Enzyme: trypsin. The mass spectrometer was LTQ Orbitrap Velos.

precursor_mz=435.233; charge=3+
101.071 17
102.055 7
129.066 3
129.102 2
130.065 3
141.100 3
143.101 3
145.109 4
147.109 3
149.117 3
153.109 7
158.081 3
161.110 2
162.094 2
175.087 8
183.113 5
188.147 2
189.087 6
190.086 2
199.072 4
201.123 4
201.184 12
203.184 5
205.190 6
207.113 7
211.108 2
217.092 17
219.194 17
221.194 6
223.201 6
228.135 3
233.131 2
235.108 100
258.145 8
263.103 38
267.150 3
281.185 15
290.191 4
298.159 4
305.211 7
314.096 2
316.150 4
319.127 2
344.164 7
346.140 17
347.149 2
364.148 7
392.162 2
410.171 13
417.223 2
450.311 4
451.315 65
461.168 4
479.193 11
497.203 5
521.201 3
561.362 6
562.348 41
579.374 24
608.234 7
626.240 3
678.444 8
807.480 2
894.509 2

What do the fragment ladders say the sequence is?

The precursor at m/z 435.233 with charge 3+ has a neutral mass of 1302.677 Da.

From the C-terminus, the y series, with water plus one proton (19.018) as its origin:
y1 451.315: +432.297 = K(+304.21)
y2 579.374: +128.059 = Q
y3 678.444: +99.070 = V
y4 807.480: +129.036 = E
y5 894.509: +87.029 = S
Delta (MH+ - last y): 409.18 = unidentified residues

From a start of one proton (1.007), the b ions read from the N-terminal end:
b2 263.103: +262.096 = a gap, perhaps D + F, or M + M
b3 410.171: +147.068 = F
b4 497.203: +87.032 = S
b5 626.240: +129.037 = E
MH+ minus water minus the last b ion: 659.43 = unidentified residues

What the steps support is (262.096 Da)FSEVQK[iTRAQ8plex]; they leave the rest open.

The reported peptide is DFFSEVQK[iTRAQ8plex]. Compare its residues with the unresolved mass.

262.096 Da is DF, whose residues add up to 262.095.
Its calculated mass is 1302.676 Da, and the precursor gives 1302.677.

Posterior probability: 99%
Peak assignments: 101.071 -> imm(Q) | 102.055 -> imm(E) | 228.135 -> int(VQ) | 235.108 -> a2 | 263.103 -> b2 | 290.191 -> y2^2 | 305.211 -> tag ion | 316.150 -> int(SEV) | 346.140 -> int(FSE-H2O) | 364.148 -> int(FSE) | 392.162 -> b3-H2O | 410.171 -> b3 | 451.315 -> y1 | 479.193 -> b4-H2O | 497.203 -> b4 | 561.362 -> y2-H2O | 562.348 -> y2-NH3 | 579.374 -> y2 | 608.234 -> b5-H2O | 626.240 -> b5 | 678.444 -> y3 | 807.480 -> y4 | 894.509 -> y5